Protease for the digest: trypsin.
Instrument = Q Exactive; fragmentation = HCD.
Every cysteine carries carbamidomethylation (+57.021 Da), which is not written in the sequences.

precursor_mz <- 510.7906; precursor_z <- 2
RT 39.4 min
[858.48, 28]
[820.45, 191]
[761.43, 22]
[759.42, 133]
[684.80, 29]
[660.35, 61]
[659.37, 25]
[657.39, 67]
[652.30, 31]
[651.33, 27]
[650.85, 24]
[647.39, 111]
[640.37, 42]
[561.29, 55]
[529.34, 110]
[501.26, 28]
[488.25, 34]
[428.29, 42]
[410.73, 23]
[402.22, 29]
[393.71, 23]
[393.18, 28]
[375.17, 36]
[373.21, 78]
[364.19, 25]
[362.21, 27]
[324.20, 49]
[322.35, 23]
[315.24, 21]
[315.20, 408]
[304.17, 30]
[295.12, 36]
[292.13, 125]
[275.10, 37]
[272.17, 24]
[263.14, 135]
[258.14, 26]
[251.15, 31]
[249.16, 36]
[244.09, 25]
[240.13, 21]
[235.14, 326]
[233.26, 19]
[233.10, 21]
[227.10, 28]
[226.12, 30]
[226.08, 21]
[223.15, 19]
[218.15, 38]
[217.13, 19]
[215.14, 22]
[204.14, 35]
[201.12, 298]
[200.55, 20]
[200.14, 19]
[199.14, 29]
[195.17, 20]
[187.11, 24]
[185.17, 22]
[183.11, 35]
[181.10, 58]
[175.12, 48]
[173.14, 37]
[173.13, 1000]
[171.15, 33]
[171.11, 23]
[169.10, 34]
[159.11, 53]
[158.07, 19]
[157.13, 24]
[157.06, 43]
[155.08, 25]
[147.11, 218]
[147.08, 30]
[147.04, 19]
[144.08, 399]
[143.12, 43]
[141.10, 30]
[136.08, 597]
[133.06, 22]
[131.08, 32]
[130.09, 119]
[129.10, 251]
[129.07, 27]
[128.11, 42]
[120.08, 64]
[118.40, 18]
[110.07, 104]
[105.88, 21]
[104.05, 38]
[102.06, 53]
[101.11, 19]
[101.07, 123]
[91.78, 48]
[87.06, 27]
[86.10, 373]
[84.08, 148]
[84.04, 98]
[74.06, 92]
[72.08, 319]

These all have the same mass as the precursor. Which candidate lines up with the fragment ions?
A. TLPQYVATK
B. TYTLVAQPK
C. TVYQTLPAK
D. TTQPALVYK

C, peptide TVYQTLPAK. b and y ions with a match: 2 for A, 1 for B, 10 for C and 1 for D.

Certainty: 99%
Annotated peaks: 72.08 [immonium V]; 74.06 [a1]; 84.04 [immonium Q-17]; 84.08 [immonium K-17]; 86.10 [immonium L/I]; 101.07 [immonium Q]; 101.11 [immonium K]; 129.10 [y1-18]; 130.09 [y1-17]; 136.08 [immonium Y]; 141.10 [internal-PA-28]; 147.11 [y1]; 169.10 [internal-PA]; 173.13 [a2]; 183.11 [b2-18]; 200.14 [y2-18]; 201.12 [b2]; 215.14 [internal-TL]; 218.15 [y2]; 292.13 [internal-YQ]; 315.20 [y3]; 364.19 [b3]; 375.17 [internal-YQT-18]; 393.18 [internal-YQT]; 410.73 [y7^2]; 428.29 [y4]; 529.34 [y5]; 640.37 [y6-17]; 657.39 [y6]; 820.45 [y7]
Likely also present: YVVVSTPEK [z=2] - 263.14 [b2]; 362.21 [b3]; 373.21 [y3]; 561.29 [y5]; 660.35 [y6]; 759.42 [y7]